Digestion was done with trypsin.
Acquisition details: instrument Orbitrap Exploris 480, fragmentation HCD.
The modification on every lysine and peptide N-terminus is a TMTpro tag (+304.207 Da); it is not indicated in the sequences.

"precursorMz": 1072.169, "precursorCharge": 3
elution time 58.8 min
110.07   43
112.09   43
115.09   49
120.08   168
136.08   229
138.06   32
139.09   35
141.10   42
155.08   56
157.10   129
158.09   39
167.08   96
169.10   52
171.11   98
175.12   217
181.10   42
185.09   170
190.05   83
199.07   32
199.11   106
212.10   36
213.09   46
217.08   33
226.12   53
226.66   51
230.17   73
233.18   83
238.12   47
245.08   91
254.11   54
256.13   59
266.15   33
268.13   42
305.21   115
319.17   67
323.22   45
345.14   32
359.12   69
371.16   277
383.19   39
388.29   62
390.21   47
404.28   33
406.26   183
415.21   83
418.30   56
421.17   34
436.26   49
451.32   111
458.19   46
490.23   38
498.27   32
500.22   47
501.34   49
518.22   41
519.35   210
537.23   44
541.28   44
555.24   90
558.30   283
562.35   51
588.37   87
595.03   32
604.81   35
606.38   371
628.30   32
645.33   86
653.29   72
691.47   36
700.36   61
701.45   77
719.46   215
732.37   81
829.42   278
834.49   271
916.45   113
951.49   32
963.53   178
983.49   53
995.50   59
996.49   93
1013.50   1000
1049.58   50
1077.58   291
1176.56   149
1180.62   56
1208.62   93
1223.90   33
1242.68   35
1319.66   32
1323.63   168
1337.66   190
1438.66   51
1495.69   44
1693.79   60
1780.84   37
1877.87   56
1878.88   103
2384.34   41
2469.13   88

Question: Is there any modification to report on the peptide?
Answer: No, there is none to report.

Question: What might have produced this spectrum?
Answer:
#1 TISIDENMEPSPTGDFYPSPSSPAAGSR | 99%

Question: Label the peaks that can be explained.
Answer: y1 (175.12), y3 (319.17), y4 (390.21), y6 (558.30), y7 (645.33), y8 (732.37), y9 (829.42), y9^2 (415.21), y10 (916.45), y11 (1013.50), y12 (1176.56), y13 (1323.63), y14 (1438.66), y15 (1495.69), y17 (1693.79), y19 (1877.87), b1 (406.26), b2 (519.35), b3 (606.38), b4 (719.46), b5 (834.49), b6 (963.53), b7 (1077.58), b8 (1208.62), b9 (1337.66), y1-NH3 (158.09), y6-NH3 (541.28), y7-NH3 (628.30), y11-H2O (995.50), b2-H2O (501.34), b3-H2O (588.37), b4-H2O (701.45), a4 (691.47), a7 (1049.58), a8 (1180.62), internal PA-CO (141.10), internal PS-CO (157.10), internal PS-H2O (167.08), internal PA (169.10), internal PT-CO (171.11), internal PT-H2O (181.10), internal PS (185.09), internal PT (199.11), internal DE-CO (217.08), internal PTG-H2O (238.12), internal DE (245.08), internal PTG (256.13), internal DEN (359.12), internal PTGD (371.16), internal PSPT (383.19), internal TGDF (421.17), internal PTGDF (518.22), internal PSPTGD (555.24), Imm-R-NH3 (112.09), Imm-F (120.08), Imm-Y (136.08), intact tag (305.21), y19+i (1878.88)

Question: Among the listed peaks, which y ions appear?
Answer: y1, y3, y4, y6, y7, y8, y9, y10, y11, y12, y13, y14, y15, y17 and y19.

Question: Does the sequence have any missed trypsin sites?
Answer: None were missed.